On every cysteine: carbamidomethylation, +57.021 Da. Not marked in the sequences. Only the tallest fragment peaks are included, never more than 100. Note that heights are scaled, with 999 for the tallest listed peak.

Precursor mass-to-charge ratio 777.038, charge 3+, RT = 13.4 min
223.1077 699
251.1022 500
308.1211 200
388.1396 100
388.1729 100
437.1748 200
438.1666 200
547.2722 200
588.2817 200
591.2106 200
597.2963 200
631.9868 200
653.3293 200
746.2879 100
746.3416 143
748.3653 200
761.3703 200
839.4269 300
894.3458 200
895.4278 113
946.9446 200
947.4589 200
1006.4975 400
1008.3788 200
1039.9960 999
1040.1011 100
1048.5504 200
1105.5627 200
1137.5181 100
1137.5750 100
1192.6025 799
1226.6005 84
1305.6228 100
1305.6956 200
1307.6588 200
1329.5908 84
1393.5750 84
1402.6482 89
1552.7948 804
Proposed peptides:
- SYGESQCVIISGESGAGKTEAAK - probable
Modifications: only the fixed ones
Molecular formula: C96H157N27O38S
Bond coverage: 7 of 22
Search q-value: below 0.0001
Precursor neutral mass: 2328.092 Da
Residues the ladder does not order: S1-Y2, S5-Q6, C7-I9, G12-K23
Annotated peaks: {"223.1077": "a_2", "251.1022": "b_2", "308.1211": "b_3", "437.1748": "b_4", "588.2817": "y_13-17^2", "653.3293": "y_14^2", "839.4269": "y_17^2", "894.3458": "b_8-17", "1039.9960": "y_21^2", "1105.5627": "y_12", "1137.5181": "b_10", "1192.6025": "y_13", "1393.5750": "b_13-17"}

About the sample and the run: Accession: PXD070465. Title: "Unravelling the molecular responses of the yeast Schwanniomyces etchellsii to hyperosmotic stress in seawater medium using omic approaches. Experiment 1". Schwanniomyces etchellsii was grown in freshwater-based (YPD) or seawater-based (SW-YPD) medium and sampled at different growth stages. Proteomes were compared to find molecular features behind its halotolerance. Protease for the digest: trypsin. Spectra from TripleTOF 6600+.